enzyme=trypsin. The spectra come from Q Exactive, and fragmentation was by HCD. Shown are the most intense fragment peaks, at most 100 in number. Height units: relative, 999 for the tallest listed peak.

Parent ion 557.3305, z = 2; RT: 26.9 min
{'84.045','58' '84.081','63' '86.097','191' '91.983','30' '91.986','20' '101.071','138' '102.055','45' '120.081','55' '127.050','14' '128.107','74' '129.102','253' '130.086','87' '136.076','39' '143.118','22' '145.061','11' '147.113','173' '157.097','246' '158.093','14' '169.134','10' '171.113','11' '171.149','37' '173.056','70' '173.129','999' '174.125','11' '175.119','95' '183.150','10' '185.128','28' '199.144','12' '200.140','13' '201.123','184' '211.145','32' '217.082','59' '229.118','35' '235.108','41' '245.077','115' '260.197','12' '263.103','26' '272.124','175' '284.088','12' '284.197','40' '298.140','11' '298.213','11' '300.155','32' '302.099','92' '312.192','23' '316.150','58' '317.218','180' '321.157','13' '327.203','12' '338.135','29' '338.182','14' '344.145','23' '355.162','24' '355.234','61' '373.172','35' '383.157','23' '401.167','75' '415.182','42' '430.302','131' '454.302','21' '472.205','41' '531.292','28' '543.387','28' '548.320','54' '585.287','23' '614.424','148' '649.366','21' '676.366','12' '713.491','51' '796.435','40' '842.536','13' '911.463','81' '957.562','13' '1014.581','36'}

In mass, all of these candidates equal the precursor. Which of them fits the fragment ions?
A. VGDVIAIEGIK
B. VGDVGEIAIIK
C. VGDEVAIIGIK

C; VGDEVAIIGIK.

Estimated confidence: 0.99
Fragment annotation: 84.045 is imm E-H2O, 84.081 is imm K-NH3, 86.097 is imm L/I, 102.055 is imm E, 129.102 is a2, 130.086 is y1-NH3, 147.113 is y1, 157.097 is b2, 260.197 is y2, 272.124 is b3, 284.088 is int. GDE-H2O, 284.197 is int. VAI, 298.213 is int. AII, 300.155 is int. EVA, 302.099 is int. GDE, 317.218 is y3, 344.145 is int. DEV, 355.234 is int. AIIG, 373.172 is a4, 383.157 is b4-H2O, 401.167 is b4, 415.182 is int. DEVA, 430.302 is y4, 543.387 is y5, 548.320 is parent-H2O++, 614.424 is y6, 713.491 is y7, 842.536 is y8, 957.562 is y9, 1014.581 is y10
Further peaks fit a co-eluting peptide: TVDFTPLYR (2+), giving 175.119 is y1, 201.123 is b2, 316.150 is b3, 338.182 is y2, 649.366 is y5, 796.435 is y6, 911.463 is y7